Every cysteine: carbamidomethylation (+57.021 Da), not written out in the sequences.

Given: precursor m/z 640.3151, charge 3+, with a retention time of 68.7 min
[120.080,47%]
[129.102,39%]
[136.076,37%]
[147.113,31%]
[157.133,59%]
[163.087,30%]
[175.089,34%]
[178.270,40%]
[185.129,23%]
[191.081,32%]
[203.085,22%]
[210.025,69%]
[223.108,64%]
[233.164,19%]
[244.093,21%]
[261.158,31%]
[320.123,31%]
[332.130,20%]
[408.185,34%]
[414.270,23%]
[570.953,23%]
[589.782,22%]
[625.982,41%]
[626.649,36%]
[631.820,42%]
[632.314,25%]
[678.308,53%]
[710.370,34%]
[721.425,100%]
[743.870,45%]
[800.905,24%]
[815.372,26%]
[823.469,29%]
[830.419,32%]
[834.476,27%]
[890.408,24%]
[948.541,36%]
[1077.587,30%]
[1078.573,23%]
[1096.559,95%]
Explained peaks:
m/z 147.113: y1 +K
m/z 678.308: y8
m/z 408.185: y9²⁺ +H
m/z 743.870: y15²⁺
m/z 191.081: b1 +(carb)-F
m/z 320.123: b2 +E
m/z 129.102: y1-H2O
m/z 163.087: a1
m/z 244.093: internal GEG
m/z 120.080: imm F
What it could be:
  (carb)-FELGKLMELHGEGGSSGK, about even, 40%
Measured neutral mass: 1917.923 Da

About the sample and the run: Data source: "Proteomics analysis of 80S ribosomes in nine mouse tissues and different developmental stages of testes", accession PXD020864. Sample organism: Mus musculus. Protease used: trypsin. Mass spectrometer: Orbitrap Fusion Lumos. Fragmentation method: HCD.